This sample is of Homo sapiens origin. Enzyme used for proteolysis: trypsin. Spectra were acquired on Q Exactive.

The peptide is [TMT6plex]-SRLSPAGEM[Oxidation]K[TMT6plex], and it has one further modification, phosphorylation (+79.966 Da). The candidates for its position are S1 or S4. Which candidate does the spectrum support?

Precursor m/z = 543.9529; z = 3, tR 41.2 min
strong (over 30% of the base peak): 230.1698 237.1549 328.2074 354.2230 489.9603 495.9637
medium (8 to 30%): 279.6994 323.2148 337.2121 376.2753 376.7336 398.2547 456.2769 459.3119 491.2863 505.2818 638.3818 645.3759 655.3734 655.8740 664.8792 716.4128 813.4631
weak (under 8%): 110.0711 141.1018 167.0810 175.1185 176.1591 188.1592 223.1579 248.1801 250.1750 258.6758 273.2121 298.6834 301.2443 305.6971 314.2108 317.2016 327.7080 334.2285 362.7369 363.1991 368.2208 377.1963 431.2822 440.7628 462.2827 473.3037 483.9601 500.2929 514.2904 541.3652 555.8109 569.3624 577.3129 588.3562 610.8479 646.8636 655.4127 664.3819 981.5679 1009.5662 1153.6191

The observation of b2(2+) at 237.1549, b1 at 317.2016 and b2 at 473.3037 is consistent with S4 and inconsistent with S1. S4 bears the modification, and the peptide is [TMT6plex]-SRLS[Phospho]PAGEM[Oxidation]K[TMT6plex].

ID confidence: firm
Assigned peaks:
y1 376.28
b1 317.20
b2 473.30
b2(2+) 237.15
b4(2+) 377.20
y2-64 459.31
y3-64 588.36
y4-64 645.38
y5-64 716.41
y6-64 813.46
b2-17 456.28
b3-17 569.36
b4-98 655.41
b4-98(2+) 328.21
b5-98(2+) 376.73
b7-98(2+) 440.76
b8-98 1009.57
b8-98(2+) 505.28
intact tag 230.17